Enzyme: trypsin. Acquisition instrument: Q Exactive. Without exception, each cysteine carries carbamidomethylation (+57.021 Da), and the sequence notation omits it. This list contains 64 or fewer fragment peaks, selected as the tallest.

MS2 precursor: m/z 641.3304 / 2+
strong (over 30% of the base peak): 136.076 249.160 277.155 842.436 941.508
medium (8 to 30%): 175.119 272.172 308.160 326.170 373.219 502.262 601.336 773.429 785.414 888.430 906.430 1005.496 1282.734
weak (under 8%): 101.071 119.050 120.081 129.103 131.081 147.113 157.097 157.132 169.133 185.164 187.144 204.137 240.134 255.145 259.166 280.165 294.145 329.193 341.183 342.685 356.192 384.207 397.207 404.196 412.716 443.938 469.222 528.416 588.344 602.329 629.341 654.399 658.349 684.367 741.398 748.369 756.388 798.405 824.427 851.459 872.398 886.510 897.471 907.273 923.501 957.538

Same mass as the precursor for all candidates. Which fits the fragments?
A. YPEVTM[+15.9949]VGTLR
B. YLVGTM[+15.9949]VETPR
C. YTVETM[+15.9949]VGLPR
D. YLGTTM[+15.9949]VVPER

Choice B (YLVGTM[+15.9949]VETPR).

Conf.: 99%
Ions assigned:
129.103	internal-VG-CO
136.076	imm(Y)
157.097	internal-VG
175.119	y1
249.160	a2
255.145	y2-NH3
272.172	y2
277.155	b2
356.192	y3-NH3
373.219	y3
502.262	y4
601.336	y5
684.367	y6-CH4SO
748.369	y6
785.414	y7-CH4SO
842.436	y8-CH4SO
888.430	y8-H2O
906.430	y8
941.508	y9-CH4SO
1005.496	y9